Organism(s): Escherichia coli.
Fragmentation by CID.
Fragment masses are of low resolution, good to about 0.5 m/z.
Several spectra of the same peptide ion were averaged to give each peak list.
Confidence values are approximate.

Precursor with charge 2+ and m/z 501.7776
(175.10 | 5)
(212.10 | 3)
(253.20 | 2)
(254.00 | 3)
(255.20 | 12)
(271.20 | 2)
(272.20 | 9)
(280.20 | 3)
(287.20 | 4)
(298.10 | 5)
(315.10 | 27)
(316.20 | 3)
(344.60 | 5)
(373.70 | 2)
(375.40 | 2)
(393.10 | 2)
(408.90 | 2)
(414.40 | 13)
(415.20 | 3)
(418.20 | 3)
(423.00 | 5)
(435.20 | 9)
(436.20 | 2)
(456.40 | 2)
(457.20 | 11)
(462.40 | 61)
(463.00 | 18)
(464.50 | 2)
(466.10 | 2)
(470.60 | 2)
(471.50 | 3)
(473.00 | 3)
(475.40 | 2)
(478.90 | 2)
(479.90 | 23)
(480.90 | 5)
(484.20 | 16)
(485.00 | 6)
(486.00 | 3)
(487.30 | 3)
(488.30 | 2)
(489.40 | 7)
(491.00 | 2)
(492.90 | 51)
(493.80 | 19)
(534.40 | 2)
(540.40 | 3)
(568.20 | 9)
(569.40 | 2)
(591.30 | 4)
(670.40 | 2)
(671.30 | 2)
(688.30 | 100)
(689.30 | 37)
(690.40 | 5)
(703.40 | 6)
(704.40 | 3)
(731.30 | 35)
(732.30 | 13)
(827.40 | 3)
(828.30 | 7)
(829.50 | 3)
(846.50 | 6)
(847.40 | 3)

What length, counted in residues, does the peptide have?
Residue count: 9.

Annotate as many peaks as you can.
688.30 y(6), 492.90 parent-H2O^2+, 689.30 y(6) isotope, 731.30 b(7), 315.10 b(3), 732.30 b(7) isotope, 568.20 b(6), 272.20 y(2), 435.20 y(3), 828.30 b(8), 175.10 y(1), 298.10 b(3)-NH3, 591.30 y(5), 287.20 a(3), 418.20 y(3)-NH3, 827.40 y(7)-NH3, 436.20 y(3) isotope

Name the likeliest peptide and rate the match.
GTRPGVYPR
Conf.: 0.99

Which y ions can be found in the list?
y1, y2, y3, y5 and y6.

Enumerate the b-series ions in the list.
b3, b6, b7 and b8.

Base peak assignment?
m/z 688.30 is y(6): the last 6 residues (PGVYPR), charge 1+.